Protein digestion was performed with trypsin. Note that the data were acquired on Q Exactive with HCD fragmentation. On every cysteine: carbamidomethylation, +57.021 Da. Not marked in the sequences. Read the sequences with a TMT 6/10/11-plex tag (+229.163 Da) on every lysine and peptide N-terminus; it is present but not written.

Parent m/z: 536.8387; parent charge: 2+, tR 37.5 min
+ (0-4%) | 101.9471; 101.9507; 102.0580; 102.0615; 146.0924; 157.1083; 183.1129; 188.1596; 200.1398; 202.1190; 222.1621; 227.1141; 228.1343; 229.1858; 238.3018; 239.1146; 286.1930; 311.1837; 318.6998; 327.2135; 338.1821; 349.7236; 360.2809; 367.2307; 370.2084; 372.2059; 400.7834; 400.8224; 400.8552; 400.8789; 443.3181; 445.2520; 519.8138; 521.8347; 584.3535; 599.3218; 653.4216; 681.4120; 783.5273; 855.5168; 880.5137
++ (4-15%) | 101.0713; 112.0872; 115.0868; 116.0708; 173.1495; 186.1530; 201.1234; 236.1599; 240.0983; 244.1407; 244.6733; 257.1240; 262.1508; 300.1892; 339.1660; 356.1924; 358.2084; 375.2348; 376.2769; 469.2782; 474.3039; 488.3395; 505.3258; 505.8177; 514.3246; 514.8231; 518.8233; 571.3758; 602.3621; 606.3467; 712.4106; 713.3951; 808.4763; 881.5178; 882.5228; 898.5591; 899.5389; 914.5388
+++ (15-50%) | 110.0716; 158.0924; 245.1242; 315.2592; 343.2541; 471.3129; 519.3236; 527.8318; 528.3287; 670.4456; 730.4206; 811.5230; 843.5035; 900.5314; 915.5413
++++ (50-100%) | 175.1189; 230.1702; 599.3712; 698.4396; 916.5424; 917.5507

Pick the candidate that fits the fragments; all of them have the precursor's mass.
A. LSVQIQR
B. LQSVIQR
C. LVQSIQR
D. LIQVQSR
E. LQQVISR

The answer is E. Compare the matched b and y ions: 4 for A, 6 for B, 4 for C, 6 for D and 12 for E.

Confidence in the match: 0.99
Marked peaks: {"Imm-Q": 101.0713, "Imm-R-NH3": 112.0872, "y1-H2O": 157.1083, "y1-NH3": 158.0924, "y1": 175.1189, "internal-IS-H2O": 183.1129, "internal-QV-CO": 200.1398, "internal-IS": 201.1234, "internal-QV": 228.1343, "intact tag": 230.1702, "y2-H2O": 244.1407, "y2-NH3": 245.1242, "internal-QQ": 257.1240, "y2": 262.1508, "internal-VIS": 300.1892, "a1": 315.2592, "b1": 343.2541, "internal-QQV": 356.1924, "y3-NH3": 358.2084, "y3": 375.2348, "a2": 443.3181, "internal-QQVI": 469.2782, "b2": 471.3129, "y4": 474.3039, "precursor-H2O^2+": 527.8318, "precursor-NH3^2+": 528.3287, "a3": 571.3758, "y5-H2O": 584.3535, "b3": 599.3712, "y5": 602.3621, "a4": 670.4456, "b4-NH3": 681.4120, "b4": 698.4396, "y6-H2O": 712.4106, "y6-NH3": 713.3951, "y6": 730.4206, "a5": 783.5273, "b5": 811.5230, "b6": 898.5591}